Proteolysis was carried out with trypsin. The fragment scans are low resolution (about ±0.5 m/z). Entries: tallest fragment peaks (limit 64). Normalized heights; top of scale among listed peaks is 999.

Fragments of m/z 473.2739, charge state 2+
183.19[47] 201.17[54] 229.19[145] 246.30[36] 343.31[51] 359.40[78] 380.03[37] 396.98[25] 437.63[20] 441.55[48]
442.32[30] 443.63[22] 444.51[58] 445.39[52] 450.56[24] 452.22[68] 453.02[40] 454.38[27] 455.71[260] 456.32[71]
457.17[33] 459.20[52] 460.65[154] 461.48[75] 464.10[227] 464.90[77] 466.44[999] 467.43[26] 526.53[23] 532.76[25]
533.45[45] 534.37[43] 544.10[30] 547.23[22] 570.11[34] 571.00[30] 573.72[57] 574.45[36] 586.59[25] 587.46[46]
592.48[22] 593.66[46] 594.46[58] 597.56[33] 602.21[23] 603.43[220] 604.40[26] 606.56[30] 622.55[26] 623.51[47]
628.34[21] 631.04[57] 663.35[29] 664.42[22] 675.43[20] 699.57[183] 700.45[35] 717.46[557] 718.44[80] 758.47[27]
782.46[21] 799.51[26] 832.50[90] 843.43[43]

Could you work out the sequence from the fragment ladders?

The 2+ precursor at m/z 473.2739 corresponds to a neutral mass of 944.533 Da.

y ladder as read from the C-terminus, with water plus a proton (19.018) as the base:
y2 246.30: +227.28 = a mass that would fit A + R, or K/Q + V, or L/I + N
y 603.43: +357.13 = an unread stretch
y 717.46: +114.03 = N
y 832.50: +115.04 = D
Remainder from the last y ion to MH+: 113.04 = L/I

b ladder from the N-terminus, baseline proton = 1.007:
b2 229.19: +228.18 = a mass that would fit D + L/I, or E + V, or M + P, or N + N
b3 343.31: +114.12 = N
b5 587.46: +244.15 = a mass that would fit D + E, or F + P, or L/I + M, or M(+15.99) + P
b7 799.51: +212.05 = a mass that would fit D + P, or L/I + V
The last b ion falls 128.02 short of MH+ minus water, which corresponds to K/Q

Across the two ladders, b 587.46 to the complement of y 246.30: 112.79 = L/I
Across the two ladders, b 799.51 to the complement of y 246.30: 99.26 = V

From these steps alone: LDN[244.15 Da]LV(K/Q). Any L could be I.

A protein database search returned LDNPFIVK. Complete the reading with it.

Gap 244.15 -> PF (244.121)
Its calculated mass is 944.533 Da, and the precursor gives 944.533.

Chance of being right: 99%
Annotation: a2 201.17; b2 229.19; y2 246.30; b3 343.31; prec-H2O 2+ 464.10; b5 587.46; y5 603.43; y5 13C 604.40; y6-H2O 699.57; y6 717.46; y6 13C 718.44; b7-NH3 782.46; b7 799.51; y7 832.50